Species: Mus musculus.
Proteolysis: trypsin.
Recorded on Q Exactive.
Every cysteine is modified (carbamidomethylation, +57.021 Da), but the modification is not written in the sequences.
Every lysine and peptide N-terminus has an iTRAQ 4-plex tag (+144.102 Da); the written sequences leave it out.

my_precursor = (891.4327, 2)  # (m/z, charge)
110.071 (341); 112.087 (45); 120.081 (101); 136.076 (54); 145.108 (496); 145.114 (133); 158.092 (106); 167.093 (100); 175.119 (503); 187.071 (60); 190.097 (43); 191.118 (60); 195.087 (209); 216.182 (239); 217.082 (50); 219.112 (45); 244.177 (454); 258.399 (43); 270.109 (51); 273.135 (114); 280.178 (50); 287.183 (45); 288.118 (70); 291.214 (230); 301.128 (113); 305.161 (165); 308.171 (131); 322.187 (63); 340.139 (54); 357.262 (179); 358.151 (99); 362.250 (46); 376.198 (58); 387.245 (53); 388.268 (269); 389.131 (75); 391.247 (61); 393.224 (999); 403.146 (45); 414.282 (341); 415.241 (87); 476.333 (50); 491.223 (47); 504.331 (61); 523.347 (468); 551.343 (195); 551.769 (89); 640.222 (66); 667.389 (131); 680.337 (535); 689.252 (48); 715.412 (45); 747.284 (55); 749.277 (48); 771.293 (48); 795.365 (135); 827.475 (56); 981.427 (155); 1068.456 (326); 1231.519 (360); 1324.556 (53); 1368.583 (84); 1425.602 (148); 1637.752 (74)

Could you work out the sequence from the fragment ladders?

The precursor appears at m/z 891.4327 with charge 2+; its neutral mass is 1780.851 Da.

y series, C-terminal end first, starting from the mass of water plus a proton (19.018):
y1 175.119: +156.101 = R
y2 322.187: +147.068 = F
y3 393.224: +71.037 = A
y ion 680.337: +287.113 = tentatively T + W, order unknown
y ion 795.365: +115.028 = D
y ion 981.427: +186.062 = tentatively W, or A + D, or E + G, order unknown
y ion 1068.456: +87.029 = S
y ion 1231.519: +163.063 = Y
y ion 1368.583: +137.064 = H
y ion 1425.602: +57.019 = G
From the end of the y ladder to the whole peptide (MH+): 356.26 = tentatively L/I + V, after taking off the terminal +144.10, order unknown

Here is the b series, read from the N-terminus and starting from a proton (1.007):
b1 244.177: +243.170 = V with the terminal +144.10
b2 357.262: +113.085 = L/I
b3 414.282: +57.020 = G
b4 551.343: +137.061 = H

Combined: VLGHYS<gap 186.062>D<gap 287.113>AFR. These steps give only the mass of each gap. Leu and Ile weigh the same, so both are written L.

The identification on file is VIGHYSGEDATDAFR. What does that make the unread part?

GE accounts for the 186.062 gap (calc. 186.064).
ATD accounts for the 287.113 gap (calc. 287.112).
Peptide mass: 1780.850 Da (calculated).

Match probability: 0.99
Assignments:
393.22: y3+
680.34: y6+
175.12: y1+
145.11: intact tag
523.35: a4+
244.18: b1+
1231.52: y11+
110.07: H immonium
414.28: b3+
1068.46: y10+
216.18: a1+
195.09: internal GH
551.34: b4+
357.26: b2+
305.16: y2-NH3+
981.43: y9+
1425.60: y13+
795.37: y7+
308.17: internal IGH
273.14: internal HY-CO
301.13: internal HY
158.09: y1-NH3+
120.08: F immonium
167.09: internal GH-CO
358.15: internal GHY
551.77: b9++
1368.58: y12+
389.13: internal SGED
288.12: internal DAT
322.19: y2+
187.07: internal GE
191.12: internal AF-CO
376.20: y3-NH3+
136.08: Y immonium
270.11: internal DAT-H2O
217.08: internal TD
403.15: internal DATD
112.09: R-NH3 immonium
219.11: internal AF